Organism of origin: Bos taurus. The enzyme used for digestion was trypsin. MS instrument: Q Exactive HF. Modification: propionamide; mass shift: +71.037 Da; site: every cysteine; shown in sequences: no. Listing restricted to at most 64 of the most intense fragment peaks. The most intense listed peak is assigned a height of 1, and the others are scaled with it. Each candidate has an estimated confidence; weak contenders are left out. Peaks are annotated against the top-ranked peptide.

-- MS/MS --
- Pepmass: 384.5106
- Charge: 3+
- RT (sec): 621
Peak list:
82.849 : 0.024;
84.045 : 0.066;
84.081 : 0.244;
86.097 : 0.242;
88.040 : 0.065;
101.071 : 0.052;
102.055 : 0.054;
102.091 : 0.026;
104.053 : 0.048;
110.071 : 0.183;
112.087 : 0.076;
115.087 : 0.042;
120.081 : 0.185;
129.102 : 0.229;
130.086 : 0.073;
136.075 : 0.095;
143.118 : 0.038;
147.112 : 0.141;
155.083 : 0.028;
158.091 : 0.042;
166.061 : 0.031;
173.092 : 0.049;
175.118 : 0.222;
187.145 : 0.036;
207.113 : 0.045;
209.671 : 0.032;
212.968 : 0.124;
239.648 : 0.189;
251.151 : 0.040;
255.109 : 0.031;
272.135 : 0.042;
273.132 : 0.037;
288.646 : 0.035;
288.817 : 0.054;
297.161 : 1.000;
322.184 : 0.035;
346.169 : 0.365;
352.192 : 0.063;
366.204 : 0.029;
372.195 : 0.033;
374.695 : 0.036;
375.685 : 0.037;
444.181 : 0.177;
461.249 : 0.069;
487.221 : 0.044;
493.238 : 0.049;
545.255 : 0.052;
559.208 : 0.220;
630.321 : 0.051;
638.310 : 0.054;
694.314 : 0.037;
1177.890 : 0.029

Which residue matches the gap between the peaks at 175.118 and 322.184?
The gap is 147.066, which matches phenylalanine (F), residue mass 147.068.

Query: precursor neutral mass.
The calculation (m/z − 1.00728) × 3 returns 1150.510 Da.

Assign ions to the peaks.
297.161 → y4++
346.169 → y8+++
175.118 → y1
559.208 → b5
239.648 → y3++
120.081 → imm(F)
444.181 → b4
112.087 → imm(R-NH3)
88.040 → a1
288.817 → y6+++
272.135 → internal-DR
158.091 → y1-NH3
288.646 → y4-NH3++
322.184 → y2

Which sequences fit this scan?
DGDRDDRFR (confidence 98%)